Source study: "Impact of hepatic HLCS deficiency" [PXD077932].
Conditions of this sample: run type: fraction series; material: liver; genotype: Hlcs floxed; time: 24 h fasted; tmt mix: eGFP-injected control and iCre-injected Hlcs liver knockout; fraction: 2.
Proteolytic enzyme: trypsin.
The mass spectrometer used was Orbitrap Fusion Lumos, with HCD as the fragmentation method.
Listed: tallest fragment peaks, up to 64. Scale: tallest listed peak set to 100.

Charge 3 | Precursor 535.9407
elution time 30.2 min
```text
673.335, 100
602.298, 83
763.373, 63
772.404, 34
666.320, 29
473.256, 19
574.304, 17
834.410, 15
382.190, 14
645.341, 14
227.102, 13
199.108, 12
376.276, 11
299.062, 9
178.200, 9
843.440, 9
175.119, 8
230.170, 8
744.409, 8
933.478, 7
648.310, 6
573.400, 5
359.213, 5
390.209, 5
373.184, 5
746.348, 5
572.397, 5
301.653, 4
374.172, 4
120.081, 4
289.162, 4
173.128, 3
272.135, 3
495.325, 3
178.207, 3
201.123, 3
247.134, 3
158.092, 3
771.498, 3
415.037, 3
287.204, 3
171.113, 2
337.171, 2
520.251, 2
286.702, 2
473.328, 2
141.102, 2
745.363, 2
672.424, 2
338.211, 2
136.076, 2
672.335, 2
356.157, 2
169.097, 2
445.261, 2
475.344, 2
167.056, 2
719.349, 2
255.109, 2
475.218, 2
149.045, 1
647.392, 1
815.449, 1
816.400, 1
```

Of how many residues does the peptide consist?
It has 12 residues.

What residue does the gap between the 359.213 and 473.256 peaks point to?
They sit 114.043 apart, and that matches asparagine (N) (residue mass 114.043).

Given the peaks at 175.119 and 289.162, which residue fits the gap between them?
A difference of 114.043 is observed; it matches asparagine (N), residue mass 114.043.

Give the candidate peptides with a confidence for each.
[TMT6plex]-ENEAVAPEFTNR
Estimated confidence: very high

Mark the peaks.
* 120.081 = immonium F
* 141.102 = internal-AP-CO
* 158.092 = y1-NH3+
* 169.097 = internal-AP
* 171.113 = internal-AV
* 175.119 = y1+
* 199.108 = internal-PE-CO
* 227.102 = internal-PE
* 230.170 = whole tag
* 272.135 = y2-NH3+
* 289.162 = y2+
* 359.213 = b1+
* 373.184 = y3-NH3+
* 374.172 = internal-PEF
* 382.190 = y6++
* 390.209 = y3+
* 445.261 = a2+
* 473.256 = b2+
* 475.218 = internal-PEFT
* 520.251 = y4-NH3+
* 574.304 = a3+
* 602.298 = b3+
* 645.341 = a4+
* 648.310 = y5-H2O+
* 666.320 = y5+
* 673.335 = b4+
* 744.409 = a5+
* 745.363 = y6-H2O+
* 746.348 = y6-NH3+
* 763.373 = y6+
* 772.404 = b5+
* 815.449 = a6+
* 816.400 = y7-H2O+
* 834.410 = y7+
* 843.440 = b6+
* 933.478 = y8+

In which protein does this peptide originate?
Large ribosomal subunit protein uL18m (Mrpl18, Q9CQL5), residues 40 to 51.

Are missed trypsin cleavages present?
Zero missed sites.